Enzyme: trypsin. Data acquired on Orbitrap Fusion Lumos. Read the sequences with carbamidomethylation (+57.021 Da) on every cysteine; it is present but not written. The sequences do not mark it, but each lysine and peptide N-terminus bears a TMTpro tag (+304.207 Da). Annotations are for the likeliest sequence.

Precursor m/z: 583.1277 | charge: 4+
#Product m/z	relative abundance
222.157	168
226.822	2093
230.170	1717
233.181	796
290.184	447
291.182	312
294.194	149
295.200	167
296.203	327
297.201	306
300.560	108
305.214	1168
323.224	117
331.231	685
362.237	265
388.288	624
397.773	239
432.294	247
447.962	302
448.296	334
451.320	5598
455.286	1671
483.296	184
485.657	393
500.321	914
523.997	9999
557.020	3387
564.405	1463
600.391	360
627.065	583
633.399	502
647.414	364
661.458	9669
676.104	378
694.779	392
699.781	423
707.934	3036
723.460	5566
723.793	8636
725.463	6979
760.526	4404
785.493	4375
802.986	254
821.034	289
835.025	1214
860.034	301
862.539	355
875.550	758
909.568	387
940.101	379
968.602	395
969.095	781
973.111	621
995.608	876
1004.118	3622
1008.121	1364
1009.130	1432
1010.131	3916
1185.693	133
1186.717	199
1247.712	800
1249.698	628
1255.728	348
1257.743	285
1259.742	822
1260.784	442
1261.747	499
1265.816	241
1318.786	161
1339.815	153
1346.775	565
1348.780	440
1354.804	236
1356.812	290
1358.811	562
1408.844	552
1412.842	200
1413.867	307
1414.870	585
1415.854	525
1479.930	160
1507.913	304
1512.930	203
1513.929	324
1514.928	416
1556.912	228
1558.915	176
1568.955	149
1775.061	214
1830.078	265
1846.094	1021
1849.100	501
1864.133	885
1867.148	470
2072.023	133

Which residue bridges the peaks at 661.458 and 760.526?
The gap equals 99.068 and corresponds to valine (V), which has a residue mass of 99.068.

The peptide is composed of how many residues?
10 residues long.

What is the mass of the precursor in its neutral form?
Applying (m/z − 1.00728) × 4 yields 2328.482 Da.

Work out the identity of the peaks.
mz,ion
305.214,tag ion
331.231,y3^2
362.237,b1
397.773,b2^2
447.962,b4^3
448.296,b4^3+i
451.320,y1
455.286,b3^2
485.657,b5^3
523.997,b6^3
557.020,b7^3
564.405,y2
627.065,b9^3
661.458,y3
760.526,y4
785.493,b6^2
835.025,b7^2
875.550,y5
909.568,b3
940.101,b9^2

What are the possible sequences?
GKDKLDVPIK (99%)

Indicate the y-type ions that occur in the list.
y1, y2, y3, y4 and y5.

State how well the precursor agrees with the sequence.
The m/z calculates to 583.1294, so the error is -3.0 ppm.